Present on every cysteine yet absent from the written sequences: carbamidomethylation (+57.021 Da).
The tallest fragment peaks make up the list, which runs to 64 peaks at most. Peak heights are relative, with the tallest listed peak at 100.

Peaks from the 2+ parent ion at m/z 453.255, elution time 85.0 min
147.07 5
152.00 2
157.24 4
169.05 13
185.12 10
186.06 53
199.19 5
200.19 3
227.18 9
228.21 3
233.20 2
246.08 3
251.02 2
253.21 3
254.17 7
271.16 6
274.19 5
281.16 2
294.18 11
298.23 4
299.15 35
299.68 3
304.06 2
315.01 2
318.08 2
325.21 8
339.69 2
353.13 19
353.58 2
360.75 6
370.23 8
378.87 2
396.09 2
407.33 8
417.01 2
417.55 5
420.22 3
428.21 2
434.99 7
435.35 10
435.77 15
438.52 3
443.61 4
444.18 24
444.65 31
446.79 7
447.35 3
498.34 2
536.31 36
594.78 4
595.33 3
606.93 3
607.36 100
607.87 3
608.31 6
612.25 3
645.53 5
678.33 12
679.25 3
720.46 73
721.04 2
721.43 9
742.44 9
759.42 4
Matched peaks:
mz,ion
147.07,y1
294.18,y2
407.33,y3
536.31,y4
607.36,y5
720.46,y6
186.06,b2
299.15,b3
370.23,b4
612.25,b6
759.42,b7
169.05,b2-NH3
281.16,b3-H2O
353.13,b4-NH3
595.33,b6-NH3
742.44,b7-NH3
271.16,a3
444.65,precursor-H2O²⁺
Candidate: ANLAELFK (confidence 0.99)
PTMs: none
Monoisotopic mass: 904.5018 Da
Intensity explained: 65%
Protein match: CCDC113/CCDC96 coiled-coil domain-containing protein (AB1Y20_016955, A0AB34I9R8)
Species: Prymnesium parvum
Neutral mass: 904.495 Da

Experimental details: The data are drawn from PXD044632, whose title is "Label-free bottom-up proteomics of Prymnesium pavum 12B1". This sample is of Prymnesium parvum origin. Enzymatic digestion was performed using trypsin. These are CID spectra acquired on Orbitrap Fusion. MS2 resolution: low (0.5 m/z tolerance).